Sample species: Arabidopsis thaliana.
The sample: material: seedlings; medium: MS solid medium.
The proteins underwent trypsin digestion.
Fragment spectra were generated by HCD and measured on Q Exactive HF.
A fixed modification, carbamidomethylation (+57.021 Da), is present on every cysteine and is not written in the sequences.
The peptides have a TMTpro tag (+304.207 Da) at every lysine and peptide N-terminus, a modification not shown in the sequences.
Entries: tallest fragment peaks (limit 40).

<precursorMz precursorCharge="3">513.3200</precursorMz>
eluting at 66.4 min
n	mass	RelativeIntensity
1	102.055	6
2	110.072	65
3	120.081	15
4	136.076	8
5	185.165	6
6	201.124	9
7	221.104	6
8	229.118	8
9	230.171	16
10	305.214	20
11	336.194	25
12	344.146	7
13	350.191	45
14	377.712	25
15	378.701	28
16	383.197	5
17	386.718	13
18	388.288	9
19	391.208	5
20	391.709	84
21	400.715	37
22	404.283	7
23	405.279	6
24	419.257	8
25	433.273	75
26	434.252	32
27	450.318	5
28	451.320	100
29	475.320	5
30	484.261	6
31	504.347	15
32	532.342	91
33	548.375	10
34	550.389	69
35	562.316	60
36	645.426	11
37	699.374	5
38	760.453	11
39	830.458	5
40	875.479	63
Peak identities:
mz,ion
451.320,y1 +K
550.389,y2 +V
433.273,b1 +Q
532.342,b2 +V
645.426,b3 +I
760.453,b4 +D
875.479,b5 +D
405.279,a1
504.347,a2
201.124,internal ID-28
229.118,internal ID
344.146,internal IDD
305.214,tag ion
Putative IDs:
* QVIDDIVK	99%
Modifications: only the fixed ones
Calculated monoisotopic mass: 1536.9372 Da
Precursor mass error: +0.6 ppm
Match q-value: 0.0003
Source protein: ATP synthase subunit delta, chloroplastic (ATPD, Q9SSS9)
Position in protein: 104-111
Organism: Arabidopsis thaliana
Residues the ladder does not order: none